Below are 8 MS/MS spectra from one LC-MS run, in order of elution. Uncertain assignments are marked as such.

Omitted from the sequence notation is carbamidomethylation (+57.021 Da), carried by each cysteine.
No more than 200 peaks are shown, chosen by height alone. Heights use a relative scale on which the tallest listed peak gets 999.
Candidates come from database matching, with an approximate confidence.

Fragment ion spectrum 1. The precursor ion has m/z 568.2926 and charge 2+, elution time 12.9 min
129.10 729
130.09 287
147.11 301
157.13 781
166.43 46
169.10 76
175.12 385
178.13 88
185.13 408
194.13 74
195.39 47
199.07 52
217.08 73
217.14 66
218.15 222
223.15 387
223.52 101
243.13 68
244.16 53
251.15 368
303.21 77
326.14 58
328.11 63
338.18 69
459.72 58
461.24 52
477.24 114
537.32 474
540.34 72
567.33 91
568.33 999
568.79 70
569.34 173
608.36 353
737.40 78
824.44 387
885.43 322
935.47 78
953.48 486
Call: HLSTHVQDAK (0.80)
Matched peaks: y(1)-H2O = 129.10, a(2) = 223.15, b(2) = 251.15, y(8) = 885.43, y(1) = 147.11, y(1)-NH3 = 130.09, y(2) = 218.15, b(3) = 338.18, b(8)(2+) = 459.72, int. STH = 326.14, y(4) = 461.24

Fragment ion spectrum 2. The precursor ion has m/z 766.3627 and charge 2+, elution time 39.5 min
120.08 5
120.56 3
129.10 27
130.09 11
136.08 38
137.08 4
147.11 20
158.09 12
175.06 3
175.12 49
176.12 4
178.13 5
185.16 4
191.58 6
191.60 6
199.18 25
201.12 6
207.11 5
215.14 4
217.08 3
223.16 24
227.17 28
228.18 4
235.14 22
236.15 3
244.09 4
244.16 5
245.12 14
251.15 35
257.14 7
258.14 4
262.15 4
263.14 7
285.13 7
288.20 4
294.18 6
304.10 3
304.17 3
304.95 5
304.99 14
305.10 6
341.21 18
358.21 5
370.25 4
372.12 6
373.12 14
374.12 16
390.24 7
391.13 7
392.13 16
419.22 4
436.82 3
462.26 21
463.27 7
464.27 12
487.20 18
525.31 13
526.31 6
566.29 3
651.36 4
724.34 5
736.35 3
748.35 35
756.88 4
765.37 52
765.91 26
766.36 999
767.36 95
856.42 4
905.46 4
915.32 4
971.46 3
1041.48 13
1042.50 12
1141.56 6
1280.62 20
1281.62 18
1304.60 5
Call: none found

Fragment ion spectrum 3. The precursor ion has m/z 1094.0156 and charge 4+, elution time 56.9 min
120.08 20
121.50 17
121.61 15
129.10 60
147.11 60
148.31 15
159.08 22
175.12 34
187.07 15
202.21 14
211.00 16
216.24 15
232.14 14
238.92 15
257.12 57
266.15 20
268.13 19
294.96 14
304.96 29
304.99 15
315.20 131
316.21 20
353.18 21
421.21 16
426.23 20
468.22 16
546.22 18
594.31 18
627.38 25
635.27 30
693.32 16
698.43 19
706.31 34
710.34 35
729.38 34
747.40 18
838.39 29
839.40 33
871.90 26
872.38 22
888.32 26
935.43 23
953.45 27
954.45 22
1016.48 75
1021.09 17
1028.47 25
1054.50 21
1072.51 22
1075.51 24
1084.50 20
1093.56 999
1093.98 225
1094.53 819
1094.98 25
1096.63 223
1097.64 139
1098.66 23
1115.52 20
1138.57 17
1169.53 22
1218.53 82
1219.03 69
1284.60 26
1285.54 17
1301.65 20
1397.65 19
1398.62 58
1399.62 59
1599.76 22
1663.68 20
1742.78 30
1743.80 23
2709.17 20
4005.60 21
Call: unknown

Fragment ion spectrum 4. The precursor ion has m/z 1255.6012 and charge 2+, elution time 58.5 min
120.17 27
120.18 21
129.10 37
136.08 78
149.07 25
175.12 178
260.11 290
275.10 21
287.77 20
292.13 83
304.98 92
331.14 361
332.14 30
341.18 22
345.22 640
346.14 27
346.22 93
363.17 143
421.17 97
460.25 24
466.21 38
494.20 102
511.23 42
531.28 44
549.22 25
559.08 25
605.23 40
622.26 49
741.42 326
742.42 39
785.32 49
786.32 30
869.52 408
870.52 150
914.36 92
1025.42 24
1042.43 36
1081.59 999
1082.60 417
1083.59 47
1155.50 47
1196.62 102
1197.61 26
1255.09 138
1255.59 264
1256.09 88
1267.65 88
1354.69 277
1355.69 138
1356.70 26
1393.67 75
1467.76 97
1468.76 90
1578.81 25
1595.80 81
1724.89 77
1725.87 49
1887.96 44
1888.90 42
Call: no peptide assigned

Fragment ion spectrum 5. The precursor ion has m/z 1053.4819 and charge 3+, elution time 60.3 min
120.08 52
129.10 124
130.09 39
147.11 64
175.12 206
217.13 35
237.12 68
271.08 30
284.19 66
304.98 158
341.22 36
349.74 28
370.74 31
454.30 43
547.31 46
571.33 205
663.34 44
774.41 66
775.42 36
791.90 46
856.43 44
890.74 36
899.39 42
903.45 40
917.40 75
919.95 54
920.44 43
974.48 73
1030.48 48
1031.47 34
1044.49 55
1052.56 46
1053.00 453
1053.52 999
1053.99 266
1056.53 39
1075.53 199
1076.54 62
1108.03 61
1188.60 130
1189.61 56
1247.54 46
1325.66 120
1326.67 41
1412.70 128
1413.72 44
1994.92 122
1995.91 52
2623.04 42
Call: no peptide assigned

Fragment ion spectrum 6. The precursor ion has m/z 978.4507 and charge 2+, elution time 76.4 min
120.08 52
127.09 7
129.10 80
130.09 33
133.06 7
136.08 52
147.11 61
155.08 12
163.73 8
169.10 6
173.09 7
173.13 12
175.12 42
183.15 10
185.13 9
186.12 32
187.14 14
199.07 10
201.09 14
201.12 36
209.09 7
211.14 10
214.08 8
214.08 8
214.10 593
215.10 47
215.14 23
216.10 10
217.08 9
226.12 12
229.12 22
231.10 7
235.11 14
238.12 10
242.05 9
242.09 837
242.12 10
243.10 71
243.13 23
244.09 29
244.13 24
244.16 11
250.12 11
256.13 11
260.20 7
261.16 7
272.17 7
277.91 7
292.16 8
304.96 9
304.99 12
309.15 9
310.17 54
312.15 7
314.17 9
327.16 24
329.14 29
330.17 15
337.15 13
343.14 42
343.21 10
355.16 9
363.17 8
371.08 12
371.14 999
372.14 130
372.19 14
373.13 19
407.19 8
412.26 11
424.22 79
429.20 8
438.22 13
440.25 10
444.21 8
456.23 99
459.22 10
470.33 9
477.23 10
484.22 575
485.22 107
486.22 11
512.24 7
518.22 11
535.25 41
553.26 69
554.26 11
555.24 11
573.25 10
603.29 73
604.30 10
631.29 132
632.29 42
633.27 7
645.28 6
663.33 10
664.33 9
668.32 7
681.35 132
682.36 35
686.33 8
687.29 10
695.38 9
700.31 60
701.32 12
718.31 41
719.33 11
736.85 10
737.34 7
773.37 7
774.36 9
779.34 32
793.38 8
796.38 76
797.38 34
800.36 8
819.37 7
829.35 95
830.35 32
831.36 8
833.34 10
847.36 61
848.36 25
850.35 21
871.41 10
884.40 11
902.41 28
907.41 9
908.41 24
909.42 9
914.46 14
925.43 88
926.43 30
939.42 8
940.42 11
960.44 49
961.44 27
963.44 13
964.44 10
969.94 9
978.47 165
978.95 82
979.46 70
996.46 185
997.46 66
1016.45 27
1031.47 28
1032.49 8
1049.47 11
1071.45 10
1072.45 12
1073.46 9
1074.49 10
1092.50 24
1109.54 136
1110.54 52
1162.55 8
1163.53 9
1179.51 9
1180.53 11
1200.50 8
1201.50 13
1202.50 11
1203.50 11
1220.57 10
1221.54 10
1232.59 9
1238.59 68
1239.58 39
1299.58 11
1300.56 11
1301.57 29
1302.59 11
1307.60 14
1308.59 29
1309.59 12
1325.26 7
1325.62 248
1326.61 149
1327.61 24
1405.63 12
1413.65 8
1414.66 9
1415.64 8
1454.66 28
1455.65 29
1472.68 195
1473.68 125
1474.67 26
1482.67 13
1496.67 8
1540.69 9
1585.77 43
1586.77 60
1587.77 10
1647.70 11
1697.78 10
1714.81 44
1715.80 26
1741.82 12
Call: no peptide assigned

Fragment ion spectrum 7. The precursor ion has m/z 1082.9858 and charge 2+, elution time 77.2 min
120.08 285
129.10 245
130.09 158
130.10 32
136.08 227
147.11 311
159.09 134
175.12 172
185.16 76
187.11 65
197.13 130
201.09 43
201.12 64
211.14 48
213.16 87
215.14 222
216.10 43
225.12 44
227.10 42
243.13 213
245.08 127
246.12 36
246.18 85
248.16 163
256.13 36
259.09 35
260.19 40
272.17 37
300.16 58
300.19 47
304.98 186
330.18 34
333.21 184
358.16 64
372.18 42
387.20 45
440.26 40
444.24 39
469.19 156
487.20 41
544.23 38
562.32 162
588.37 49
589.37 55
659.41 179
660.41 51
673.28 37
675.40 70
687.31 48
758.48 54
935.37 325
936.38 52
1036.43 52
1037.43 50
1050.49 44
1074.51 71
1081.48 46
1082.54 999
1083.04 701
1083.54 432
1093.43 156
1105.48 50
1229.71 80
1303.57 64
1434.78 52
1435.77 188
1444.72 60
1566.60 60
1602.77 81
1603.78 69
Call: no confident match
A peptide near this m/z would explain some peaks: ELEDLEGYQNTIVAGGLITK, 2+, precursor 1082.06. Ions: y(1) = 147.11, b(2) = 243.13, y(2) = 248.16, b(3) = 372.18, b(4) = 487.20, y(6) = 588.37, y(7) = 659.41, y(8) = 758.48

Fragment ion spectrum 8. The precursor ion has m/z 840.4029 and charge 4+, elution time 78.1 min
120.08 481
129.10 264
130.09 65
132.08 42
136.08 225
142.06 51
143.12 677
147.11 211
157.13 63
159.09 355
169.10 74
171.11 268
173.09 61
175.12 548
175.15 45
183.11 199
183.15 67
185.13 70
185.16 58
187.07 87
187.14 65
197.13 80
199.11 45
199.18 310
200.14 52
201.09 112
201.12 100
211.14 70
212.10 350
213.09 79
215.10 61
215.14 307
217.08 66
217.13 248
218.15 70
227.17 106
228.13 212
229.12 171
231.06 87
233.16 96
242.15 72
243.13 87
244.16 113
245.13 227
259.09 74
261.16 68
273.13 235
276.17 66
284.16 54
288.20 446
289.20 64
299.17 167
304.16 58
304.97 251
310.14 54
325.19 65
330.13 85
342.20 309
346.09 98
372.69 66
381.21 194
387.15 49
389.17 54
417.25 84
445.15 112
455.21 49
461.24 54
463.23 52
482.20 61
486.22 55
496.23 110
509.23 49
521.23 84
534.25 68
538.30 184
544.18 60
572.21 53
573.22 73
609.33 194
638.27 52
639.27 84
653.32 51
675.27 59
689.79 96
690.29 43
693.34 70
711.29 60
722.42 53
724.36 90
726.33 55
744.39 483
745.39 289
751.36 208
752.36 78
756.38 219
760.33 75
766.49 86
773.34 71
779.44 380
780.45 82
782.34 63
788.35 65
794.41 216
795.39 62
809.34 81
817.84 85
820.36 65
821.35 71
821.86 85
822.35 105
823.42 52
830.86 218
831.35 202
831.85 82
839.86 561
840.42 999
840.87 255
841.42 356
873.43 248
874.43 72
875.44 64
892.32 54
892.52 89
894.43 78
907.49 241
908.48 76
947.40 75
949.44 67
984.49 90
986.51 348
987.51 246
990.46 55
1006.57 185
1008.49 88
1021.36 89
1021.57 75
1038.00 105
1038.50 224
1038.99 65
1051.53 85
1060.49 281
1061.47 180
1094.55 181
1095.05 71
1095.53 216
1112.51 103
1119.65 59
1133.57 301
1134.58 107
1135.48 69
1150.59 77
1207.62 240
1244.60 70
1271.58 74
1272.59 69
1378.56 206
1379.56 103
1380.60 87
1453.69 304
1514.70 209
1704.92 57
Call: none found

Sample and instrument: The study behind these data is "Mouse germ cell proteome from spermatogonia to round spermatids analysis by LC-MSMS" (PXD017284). The specimen is from Mus musculus. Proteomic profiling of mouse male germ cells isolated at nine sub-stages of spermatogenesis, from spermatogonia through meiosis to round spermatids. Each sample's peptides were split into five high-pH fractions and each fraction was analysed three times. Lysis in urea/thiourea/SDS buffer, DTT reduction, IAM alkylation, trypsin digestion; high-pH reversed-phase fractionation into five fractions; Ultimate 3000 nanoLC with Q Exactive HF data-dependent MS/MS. Experimental condition: material: male germ cells; fraction: fraction 1. Proteolytic enzyme: trypsin. Spectra from Q Exactive HF, fragmentation method HCD.